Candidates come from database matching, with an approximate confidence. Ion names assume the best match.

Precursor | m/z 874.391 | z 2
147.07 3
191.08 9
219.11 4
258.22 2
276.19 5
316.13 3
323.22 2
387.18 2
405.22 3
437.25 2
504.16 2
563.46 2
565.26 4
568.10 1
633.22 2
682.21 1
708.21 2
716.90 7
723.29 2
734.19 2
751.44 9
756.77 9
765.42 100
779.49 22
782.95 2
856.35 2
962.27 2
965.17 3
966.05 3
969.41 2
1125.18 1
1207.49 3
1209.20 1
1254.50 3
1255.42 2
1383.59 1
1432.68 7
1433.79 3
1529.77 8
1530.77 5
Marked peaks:
147.07  y(1) +K
276.19  y(2) +E
405.22  y(3) +E
779.49  y(6) +PNY
1207.49  y(9) +NQW
1432.68  y(11) +PQ
716.90  y(11) 2+
1529.77  y(12) +P
765.42  y(12) 2+
219.11  b(2) +M[Oxidation]A
316.13  b(3) +P
969.41  b(8)
387.18  y(3)-H2O
191.08  a(2)
756.77  y(12)-H2O 2+ or y(12)-NH3 2+
1433.79  y(11) M+1
1530.77  y(12) M+1
ID: M[Oxidation]APPQNQWPNYEEK (0.99)
Mods: oxidation on M1; Explained intensity: 79%; Protein: Afadin (AFDN, P55196); Measured neutral mass: 1746.767 Da; Order taken from the database: M1-A2, P4-Q5, N6-W8, P9-Y11

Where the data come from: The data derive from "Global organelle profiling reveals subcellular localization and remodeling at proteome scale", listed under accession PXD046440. Species listed for the study: Homo sapiens and Human coronavirus OC43. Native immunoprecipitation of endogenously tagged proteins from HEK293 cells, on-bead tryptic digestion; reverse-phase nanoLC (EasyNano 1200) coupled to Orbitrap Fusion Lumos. Recorded for this sample: strain: HEK293; material: cells. Digestion protease: trypsin. Instrument and fragmentation method: Orbitrap Fusion Lumos, HCD. Low-resolution MS/MS; allow 0.5 m/z on fragment masses.